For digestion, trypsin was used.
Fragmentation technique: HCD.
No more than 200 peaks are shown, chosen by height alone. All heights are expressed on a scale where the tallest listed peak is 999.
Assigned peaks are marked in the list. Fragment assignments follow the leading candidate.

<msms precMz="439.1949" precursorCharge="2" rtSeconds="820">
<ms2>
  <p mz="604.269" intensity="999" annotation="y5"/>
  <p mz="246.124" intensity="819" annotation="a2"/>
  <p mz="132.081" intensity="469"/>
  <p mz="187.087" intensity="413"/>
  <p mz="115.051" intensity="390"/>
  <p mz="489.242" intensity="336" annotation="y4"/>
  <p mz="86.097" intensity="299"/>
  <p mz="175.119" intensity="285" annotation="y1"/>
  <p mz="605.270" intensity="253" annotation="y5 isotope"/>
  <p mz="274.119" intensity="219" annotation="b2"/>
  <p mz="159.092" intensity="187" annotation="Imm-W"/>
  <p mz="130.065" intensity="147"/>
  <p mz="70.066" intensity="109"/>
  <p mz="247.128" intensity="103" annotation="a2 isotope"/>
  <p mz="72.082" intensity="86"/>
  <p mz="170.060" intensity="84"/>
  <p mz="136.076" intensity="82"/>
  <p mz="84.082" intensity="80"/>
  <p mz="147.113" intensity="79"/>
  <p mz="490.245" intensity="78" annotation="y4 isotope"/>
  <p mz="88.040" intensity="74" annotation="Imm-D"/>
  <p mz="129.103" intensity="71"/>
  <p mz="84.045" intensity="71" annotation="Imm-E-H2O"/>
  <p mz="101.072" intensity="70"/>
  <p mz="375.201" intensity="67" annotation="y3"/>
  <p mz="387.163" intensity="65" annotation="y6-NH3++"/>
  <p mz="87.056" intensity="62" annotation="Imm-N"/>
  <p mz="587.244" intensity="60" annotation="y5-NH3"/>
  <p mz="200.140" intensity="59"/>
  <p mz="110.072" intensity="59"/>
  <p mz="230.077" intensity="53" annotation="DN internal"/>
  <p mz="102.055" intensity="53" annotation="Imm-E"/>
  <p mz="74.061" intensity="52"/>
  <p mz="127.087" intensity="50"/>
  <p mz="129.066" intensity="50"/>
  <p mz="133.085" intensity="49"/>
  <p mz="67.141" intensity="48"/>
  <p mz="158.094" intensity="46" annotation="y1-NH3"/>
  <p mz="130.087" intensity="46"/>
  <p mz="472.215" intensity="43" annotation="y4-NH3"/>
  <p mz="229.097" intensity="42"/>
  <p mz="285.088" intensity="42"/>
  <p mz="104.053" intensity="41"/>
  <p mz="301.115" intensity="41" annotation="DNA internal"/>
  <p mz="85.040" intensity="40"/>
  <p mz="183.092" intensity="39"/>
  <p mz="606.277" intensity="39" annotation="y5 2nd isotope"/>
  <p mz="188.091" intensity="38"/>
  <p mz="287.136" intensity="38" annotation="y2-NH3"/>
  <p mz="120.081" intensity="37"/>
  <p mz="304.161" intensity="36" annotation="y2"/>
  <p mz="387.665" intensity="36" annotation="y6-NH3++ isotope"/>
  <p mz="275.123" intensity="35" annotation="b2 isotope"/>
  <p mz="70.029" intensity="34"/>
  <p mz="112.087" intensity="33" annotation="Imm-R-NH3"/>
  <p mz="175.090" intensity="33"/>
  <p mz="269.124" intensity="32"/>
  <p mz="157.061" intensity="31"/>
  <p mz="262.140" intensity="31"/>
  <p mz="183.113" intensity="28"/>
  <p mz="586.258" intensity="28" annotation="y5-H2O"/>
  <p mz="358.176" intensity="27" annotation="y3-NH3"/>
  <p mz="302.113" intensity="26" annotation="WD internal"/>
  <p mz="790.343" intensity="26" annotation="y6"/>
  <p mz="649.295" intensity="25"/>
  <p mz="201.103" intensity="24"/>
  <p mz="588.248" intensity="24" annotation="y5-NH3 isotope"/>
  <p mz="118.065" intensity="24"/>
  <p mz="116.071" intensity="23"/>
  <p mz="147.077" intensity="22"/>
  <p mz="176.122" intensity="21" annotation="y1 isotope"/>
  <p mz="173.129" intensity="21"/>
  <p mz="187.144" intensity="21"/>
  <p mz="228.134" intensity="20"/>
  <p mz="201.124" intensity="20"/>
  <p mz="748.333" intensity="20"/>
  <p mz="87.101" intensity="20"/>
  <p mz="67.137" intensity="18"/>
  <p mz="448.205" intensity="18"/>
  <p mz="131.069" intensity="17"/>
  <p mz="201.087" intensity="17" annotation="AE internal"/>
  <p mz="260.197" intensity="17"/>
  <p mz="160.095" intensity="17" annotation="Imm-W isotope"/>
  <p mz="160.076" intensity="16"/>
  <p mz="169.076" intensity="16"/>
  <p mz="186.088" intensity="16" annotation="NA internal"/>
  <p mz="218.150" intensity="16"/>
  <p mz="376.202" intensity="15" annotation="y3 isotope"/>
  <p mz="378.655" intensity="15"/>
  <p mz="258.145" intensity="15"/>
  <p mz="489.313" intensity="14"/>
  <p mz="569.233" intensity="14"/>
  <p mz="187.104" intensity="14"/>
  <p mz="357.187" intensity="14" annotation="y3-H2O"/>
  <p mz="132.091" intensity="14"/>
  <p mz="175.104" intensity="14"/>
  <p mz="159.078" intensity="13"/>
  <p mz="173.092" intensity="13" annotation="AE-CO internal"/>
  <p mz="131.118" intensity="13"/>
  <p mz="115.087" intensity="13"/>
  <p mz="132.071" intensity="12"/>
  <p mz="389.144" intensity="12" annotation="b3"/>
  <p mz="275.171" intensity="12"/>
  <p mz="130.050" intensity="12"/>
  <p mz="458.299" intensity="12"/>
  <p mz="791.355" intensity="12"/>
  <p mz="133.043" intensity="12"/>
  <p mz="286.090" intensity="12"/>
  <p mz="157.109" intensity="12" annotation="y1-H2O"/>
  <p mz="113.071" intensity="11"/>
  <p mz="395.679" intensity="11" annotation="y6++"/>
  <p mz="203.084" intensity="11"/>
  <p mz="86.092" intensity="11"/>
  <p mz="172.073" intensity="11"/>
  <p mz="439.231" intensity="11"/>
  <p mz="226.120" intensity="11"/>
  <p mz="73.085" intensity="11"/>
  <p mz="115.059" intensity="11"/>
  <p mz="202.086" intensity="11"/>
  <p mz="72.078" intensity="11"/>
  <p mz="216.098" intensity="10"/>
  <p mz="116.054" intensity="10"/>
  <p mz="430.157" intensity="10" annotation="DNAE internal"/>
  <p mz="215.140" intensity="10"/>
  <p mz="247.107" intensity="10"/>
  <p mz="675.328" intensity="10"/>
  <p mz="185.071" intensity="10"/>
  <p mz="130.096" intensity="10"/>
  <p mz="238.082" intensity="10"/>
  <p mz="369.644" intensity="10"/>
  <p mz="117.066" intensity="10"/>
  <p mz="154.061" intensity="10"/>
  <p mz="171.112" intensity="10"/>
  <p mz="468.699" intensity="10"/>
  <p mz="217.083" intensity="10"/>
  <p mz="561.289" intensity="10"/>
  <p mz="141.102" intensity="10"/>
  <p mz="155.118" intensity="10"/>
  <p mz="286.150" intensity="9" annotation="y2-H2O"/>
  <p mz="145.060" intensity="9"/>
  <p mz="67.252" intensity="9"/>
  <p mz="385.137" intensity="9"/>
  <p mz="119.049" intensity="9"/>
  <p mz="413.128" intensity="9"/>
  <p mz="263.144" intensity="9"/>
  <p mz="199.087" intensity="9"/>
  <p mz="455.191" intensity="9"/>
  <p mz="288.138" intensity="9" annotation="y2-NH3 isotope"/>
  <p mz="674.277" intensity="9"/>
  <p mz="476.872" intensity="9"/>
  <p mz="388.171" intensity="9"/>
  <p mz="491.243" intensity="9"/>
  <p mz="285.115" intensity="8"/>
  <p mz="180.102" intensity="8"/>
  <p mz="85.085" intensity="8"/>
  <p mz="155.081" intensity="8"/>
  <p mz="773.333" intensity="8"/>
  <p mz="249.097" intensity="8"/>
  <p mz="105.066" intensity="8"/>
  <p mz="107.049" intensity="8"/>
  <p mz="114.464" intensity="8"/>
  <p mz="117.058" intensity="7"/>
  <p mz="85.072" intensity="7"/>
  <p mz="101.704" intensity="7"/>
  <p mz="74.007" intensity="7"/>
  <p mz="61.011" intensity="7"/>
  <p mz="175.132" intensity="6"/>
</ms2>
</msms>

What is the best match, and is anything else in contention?
SWDNAER (confidence 99%)